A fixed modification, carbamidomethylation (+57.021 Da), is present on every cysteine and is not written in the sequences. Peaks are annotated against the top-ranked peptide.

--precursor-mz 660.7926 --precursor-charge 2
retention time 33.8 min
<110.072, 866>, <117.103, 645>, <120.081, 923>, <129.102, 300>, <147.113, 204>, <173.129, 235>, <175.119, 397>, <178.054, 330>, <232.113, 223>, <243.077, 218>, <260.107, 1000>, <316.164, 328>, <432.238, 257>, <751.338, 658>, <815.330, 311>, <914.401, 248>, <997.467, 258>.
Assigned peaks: 175.12 y_1 +R, 815.33 y_7, 914.40 y_8 +V, 260.11 b_2 +VC, 316.16 y_3-NH3, 751.34 y_7-CH4SO, 232.11 a_2, 120.08 imm. F
What it could be:
1) VCFVTSM[Oxidation]M[Oxidation]TGR (confidence 90%)
Monoisotopic mass: 1319.5672 Da | Precursor mass error: +2.6 ppm | Protein match: Retrotransposon-derived protein PEG10 (PEG10, Q86TG7) | Protein positions: 118-128

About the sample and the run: Conditions of this sample: organism: Homo sapiens; hepatitis C virus; strain: Huh7.5; material: cell lysate streptavidin pull-down; extract: biotinylated proteins, streptavidin enrichment, in-gel trypsin digest. The enzyme used for digestion was trypsin. Instrument: Q Exactive, HCD.